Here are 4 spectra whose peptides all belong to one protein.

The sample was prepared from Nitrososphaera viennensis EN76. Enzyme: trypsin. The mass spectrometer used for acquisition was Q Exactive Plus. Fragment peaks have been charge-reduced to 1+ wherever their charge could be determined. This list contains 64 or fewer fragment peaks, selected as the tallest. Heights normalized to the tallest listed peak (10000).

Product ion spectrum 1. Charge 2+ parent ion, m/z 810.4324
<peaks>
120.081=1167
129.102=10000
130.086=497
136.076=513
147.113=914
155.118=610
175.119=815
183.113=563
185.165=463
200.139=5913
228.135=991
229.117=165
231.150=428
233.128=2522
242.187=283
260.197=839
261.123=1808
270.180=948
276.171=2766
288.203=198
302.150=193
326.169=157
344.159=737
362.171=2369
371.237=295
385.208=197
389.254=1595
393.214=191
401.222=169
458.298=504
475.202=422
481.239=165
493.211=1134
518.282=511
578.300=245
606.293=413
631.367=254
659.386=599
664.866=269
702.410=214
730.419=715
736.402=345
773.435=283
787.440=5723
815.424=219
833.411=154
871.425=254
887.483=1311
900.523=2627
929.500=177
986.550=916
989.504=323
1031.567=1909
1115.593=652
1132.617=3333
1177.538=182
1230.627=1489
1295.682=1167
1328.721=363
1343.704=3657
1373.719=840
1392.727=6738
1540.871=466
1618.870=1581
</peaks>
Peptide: NIPYTMLGANGSILR
How sure: almost certain
Fragment assignments: 136.076: immonium Y | 175.119: y_1 | 200.139: a_2 | 228.135: b_2 | 233.128: internal PY-CO | 261.123: internal PY | 288.203: y_2 | 344.159: internal PYT-H2O | 362.171: internal PYT | 493.211: internal PYTM | 606.293: internal PYTML | 659.386: y_6 | 730.419: y_7 | 787.440: y_8 | 900.523: y_9 | 1031.567: y_10 | 1115.593: y_11-NH3 | 1132.617: y_11 | 1295.682: y_12 | 1392.727: y_13

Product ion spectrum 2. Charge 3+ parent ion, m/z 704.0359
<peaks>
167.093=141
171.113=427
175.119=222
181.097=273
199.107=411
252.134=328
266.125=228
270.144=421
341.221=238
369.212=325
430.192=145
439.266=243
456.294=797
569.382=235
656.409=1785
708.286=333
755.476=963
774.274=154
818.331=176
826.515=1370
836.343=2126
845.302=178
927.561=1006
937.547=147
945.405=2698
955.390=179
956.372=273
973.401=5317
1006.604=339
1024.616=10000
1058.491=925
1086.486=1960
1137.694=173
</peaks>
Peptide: KADDYDAGHIPTAVSLPLAR
How sure: almost certain
Fragment assignments: 171.113: internal AV | 175.119: y_1 | 181.097: internal PT-H2O | 199.107: internal PT | 252.134: internal PTA-H2O | 266.125: internal AGH | 270.144: internal PTA | 369.212: internal PTAV | 430.192: b_4 | 439.266: y_4-NH3 | 456.294: y_4 | 569.382: y_5 | 656.409: y_6 | 708.286: b_6 | 755.476: y_7 | 818.331: b_8-H2O | 826.515: y_8 | 836.343: b_8 | 927.561: y_9 | 945.405: a_9 | 955.390: b_9-H2O | 956.372: b_9-NH3 | 973.401: b_9 | 1006.604: y_10-H2O | 1024.616: y_10 | 1058.491: a_10 | 1086.486: b_10 | 1137.694: y_11

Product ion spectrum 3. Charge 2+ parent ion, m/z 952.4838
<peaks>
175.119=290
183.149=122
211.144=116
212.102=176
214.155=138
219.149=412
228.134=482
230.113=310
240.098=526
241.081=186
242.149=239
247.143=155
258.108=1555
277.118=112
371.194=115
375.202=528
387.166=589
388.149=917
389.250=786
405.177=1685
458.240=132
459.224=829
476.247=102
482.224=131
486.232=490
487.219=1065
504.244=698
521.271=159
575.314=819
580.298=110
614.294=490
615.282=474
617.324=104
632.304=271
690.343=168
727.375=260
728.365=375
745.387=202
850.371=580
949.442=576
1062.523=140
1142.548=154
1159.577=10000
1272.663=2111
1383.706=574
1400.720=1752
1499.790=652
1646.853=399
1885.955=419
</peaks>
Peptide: QEFVQLPIVC(cam)DADTLR
How sure: almost certain
Fragment assignments: 175.119: y_1 | 183.149: internal LP-CO | 211.144: internal LP | 214.155: internal QL-CO | 219.149: internal FV-CO | 228.134: internal VQ | 230.113: a_2 | 240.098: b_2-H2O | 241.081: b_2-NH3 | 242.149: internal QL | 247.143: internal FV | 258.108: b_2 | 277.118: internal EF | 375.202: internal FVQ | 387.166: b_3-H2O | 388.149: b_3-NH3 | 389.250: y_3 | 405.177: b_3 | 476.247: a_4 | 486.232: b_4-H2O | 487.219: b_4-NH3 | 504.244: b_4 | 575.314: y_5 | 580.298: y_10++ | 614.294: b_5-H2O | 615.282: b_5-NH3 | 632.304: b_5 | 690.343: y_6 | 727.375: b_6-H2O | 728.365: b_6-NH3 | 745.387: b_6 | 850.371: y_7 | 949.442: y_8 | 1062.523: y_9 | 1142.548: y_10-NH3 | 1159.577: y_10 | 1272.663: y_11 | 1383.706: y_12-NH3 | 1400.720: y_12 | 1499.790: y_13 | 1646.853: y_14

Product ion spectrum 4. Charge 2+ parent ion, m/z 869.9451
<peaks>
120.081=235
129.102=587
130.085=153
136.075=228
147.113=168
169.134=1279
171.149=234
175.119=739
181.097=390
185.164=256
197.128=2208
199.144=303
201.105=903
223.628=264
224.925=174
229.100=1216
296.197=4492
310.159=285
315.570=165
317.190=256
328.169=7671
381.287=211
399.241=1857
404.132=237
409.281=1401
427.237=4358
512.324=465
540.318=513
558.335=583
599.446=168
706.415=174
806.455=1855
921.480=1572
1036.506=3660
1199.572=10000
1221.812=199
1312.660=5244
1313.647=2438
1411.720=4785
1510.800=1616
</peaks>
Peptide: MPVVIYDDTFGALAAR
How sure: almost certain
Fragment assignments: 120.081: immonium F | 136.075: immonium Y | 169.134: internal PV-CO | 171.149: internal VV-CO | 175.119: y_1 | 197.128: internal PV | 199.144: internal VV | 201.105: a_2 | 229.100: b_2 | 296.197: internal PVV | 310.159: b_3-H2O | 317.190: y_3 | 328.169: b_3 | 399.241: a_4 | 409.281: internal PVVI | 427.237: b_4 | 512.324: a_5 | 540.318: b_5 | 558.335: y_6 | 806.455: y_8 | 921.480: y_9 | 1036.506: y_10 | 1199.572: y_11 | 1312.660: y_12 | 1411.720: y_13 | 1510.800: y_14

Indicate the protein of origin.
Putative rhodanese sulfurtransferase (NVIE_025130, A0A060HUL3).

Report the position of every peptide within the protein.
QEFVQLPIVCDADTLR (41-56), KADDYDAGHIPTAVSLPLAR (71-90), MPVVIYDDTFGALAAR (113-128), NIPYTMLGANGSILR (215-229).

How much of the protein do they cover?
Sequence coverage: 67/306 residues, 22%.